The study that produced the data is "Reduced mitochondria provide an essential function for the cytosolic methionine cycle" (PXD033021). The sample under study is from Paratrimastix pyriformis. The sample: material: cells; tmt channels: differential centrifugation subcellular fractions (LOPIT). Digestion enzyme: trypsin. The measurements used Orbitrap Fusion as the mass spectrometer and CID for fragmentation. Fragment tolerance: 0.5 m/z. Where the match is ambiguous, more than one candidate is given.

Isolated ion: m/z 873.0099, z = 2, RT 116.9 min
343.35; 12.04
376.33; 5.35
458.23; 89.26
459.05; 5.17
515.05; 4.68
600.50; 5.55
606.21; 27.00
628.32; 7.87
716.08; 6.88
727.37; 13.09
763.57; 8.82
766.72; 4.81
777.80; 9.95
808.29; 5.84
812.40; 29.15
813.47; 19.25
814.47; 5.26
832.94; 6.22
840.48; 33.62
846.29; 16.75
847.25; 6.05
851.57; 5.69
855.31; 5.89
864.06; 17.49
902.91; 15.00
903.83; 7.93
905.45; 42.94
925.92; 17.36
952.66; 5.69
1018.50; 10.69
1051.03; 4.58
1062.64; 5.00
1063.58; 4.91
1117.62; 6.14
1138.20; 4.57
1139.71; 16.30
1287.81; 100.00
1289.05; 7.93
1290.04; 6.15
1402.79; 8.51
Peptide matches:
1) [TMT6plex]-LN[Deamidated]GLVIPSDTEK[TMT6plex] (confident, 99%)
PTMs: a TMT 6/10/11-plex tag on the N-terminus, deamidation on N2 and a TMT 6/10/11-plex tag on K12
Chemical formula: C72[13C]8H135N15[15N]2O25
Precursor error: +1.6 ppm
Explained intensity: 66%
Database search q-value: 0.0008
Source protein: Sister chromatid cohesion protein (PAPYR_11851, A0ABQ8U2Y3)
Protein positions: 2415-2426
Protein's organism: Paratrimastix pyriformis
Measured neutral mass: 1744.005 Da
Fragment ions: 343.35: b1; 376.33: y1; 458.23: b2; 459.05: b2 iso1; 600.50: a4; 606.21: y3; 628.32: b4; 727.37: b5; 808.29: y5; 840.48: b6; 864.06: prec-H2O++; 905.45: y6; 1018.50: y7; 1117.62: y8; 1139.71: b9; 1287.81: y10; 1402.79: y11